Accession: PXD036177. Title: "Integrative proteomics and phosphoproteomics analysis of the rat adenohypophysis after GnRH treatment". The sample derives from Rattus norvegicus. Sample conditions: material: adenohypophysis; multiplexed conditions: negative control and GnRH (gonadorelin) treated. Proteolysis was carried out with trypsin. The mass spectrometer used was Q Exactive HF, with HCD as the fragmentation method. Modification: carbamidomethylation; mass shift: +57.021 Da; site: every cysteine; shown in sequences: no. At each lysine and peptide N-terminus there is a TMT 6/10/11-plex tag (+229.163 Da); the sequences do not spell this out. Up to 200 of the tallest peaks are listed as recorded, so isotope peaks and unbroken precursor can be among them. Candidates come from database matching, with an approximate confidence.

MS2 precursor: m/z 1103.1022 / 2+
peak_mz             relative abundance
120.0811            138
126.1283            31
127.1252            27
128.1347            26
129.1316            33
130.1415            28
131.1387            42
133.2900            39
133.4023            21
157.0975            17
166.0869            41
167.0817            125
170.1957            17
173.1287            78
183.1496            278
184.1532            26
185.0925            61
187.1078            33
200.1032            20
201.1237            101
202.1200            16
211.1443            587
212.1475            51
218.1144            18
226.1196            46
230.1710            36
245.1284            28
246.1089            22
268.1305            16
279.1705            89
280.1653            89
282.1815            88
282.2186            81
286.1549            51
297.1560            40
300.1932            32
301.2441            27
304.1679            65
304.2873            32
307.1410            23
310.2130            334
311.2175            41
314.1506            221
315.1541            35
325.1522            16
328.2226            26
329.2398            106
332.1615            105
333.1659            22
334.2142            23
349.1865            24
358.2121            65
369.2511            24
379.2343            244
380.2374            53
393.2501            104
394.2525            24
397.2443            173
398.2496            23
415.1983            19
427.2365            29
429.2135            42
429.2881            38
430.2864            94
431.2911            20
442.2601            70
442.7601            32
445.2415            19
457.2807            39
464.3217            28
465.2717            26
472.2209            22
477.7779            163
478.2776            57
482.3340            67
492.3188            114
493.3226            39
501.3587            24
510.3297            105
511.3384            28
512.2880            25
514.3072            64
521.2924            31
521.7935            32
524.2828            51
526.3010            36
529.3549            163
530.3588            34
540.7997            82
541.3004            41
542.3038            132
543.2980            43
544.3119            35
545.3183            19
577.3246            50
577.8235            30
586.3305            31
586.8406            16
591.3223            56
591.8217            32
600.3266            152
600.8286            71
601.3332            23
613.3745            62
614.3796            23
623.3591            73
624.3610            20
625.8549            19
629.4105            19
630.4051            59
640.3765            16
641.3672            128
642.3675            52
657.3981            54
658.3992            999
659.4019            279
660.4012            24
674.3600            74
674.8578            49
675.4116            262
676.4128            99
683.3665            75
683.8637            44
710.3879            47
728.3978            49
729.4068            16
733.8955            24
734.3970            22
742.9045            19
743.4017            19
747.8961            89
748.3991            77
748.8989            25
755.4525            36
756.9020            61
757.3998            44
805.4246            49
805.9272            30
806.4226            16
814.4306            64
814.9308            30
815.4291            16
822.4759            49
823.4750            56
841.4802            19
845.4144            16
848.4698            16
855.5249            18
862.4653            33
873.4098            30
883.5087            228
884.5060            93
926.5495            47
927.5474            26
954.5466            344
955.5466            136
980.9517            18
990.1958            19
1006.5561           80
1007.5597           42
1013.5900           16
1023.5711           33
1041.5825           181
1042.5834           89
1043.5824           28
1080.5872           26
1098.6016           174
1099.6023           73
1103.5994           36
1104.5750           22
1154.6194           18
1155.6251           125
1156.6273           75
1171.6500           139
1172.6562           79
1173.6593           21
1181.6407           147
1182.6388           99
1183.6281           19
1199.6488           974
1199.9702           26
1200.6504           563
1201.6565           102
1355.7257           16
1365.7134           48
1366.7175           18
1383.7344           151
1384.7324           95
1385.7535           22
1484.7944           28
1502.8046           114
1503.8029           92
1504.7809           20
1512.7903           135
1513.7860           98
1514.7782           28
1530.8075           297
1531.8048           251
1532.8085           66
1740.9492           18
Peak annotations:
y1 +F	166.0869
y2 +L	279.1705
y4 +VS	465.2717
y6 +PL	675.4116
y7 +F	822.4759
y9 +PS	1006.5561
b1 +V	329.2398
b2 +T	430.2864
b3 +V	529.3549
b4 +E	658.3992
b5 +P	755.4525
b6 +Q	883.5087
b7 +A	954.5466
b8 +S	1041.5825
b9 +G	1098.6016
b10 +T	1199.6488
b12 +PS	1383.7344
b13 +F	1530.8075
b15 +PL	1740.9492
y6-H2O	657.3981
b8-H2O	1023.5711
b9-H2O	1080.5872
b10-H2O	1181.6407
b12-H2O	1365.7134
b13-H2O	1512.7903
a1	301.2441
a3	501.3587
a4	630.4051
a7	926.5495
a8	1013.5900
a10	1171.6500
a13	1502.8046
internal-PS-CO	157.0975
internal-PS-H2O	167.0817
internal-TV-CO	173.1287
internal-PL-CO	183.1496
internal-PS	185.0925
internal-VS	187.1078
internal-QA	200.1032
internal-TV	201.1237
internal-PL	211.1443
internal-PQ	226.1196
internal-FP	245.1284
internal-SGT	246.1089
internal-LVS-H2O	282.1815
internal-PQA	297.1560
internal-LVS	300.1932
internal-PLV	310.2130
internal-PSF-H2O	314.1506
internal-PSF	332.1615
internal-FPL	358.2121
internal-PLVS	397.2443
internal-PSFP	429.2135
internal-FPLV	457.2807
internal-PLVSL	510.3297
internal-PSFPLV	641.3672
imm. F	120.0811
whole tag	230.1710
reporter ion	126.1283
reporter ion	127.1252
reporter ion	128.1347
reporter ion	129.1316
reporter ion	130.1415
reporter ion	131.1387
internal-PL-CO M+1	184.1532
internal-PL M+1	212.1475
internal-PLV M+1	311.2175
internal-PSF-H2O M+1	315.1541
internal-PSF M+1	333.1659
internal-PLVS M+1	398.2496
b2 M+1	431.2911
b3 M+1	530.3588
internal-PSFPLV M+1	642.3675
b4 M+1	659.4019
b4 M+2	660.4012
y6 M+1	676.4128
b6 M+1	884.5060
a7 M+1	927.5474
b7 M+1	955.5466
y9 M+1	1007.5597
b8 M+1	1042.5834
b8 M+2	1043.5824
b9 M+1	1099.6023
a10 M+1	1172.6562
a10 M+2	1173.6593
b10-H2O M+1	1182.6388
b10 M+1	1200.6504
b10 M+2	1201.6565
b12-H2O M+1	1366.7175
b12 M+1	1384.7324
a13 M+1	1503.8029
b13-H2O M+1	1513.7860
b13-H2O M+2	1514.7782
b13 M+1	1531.8048
b13 M+2	1532.8085
Call: VTVEPQASGTPSFPLVSLF (confidence 99%)
PTMs: only the fixed ones
Chemical formula: C100[13C]4H162N21[15N]O30
Bonds covered: 15 of 18
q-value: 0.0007
From protein: Mannosyl-oligosaccharide glucosidase (Mogs, O88941)
Position in protein: 187-205
Species: Rattus norvegicus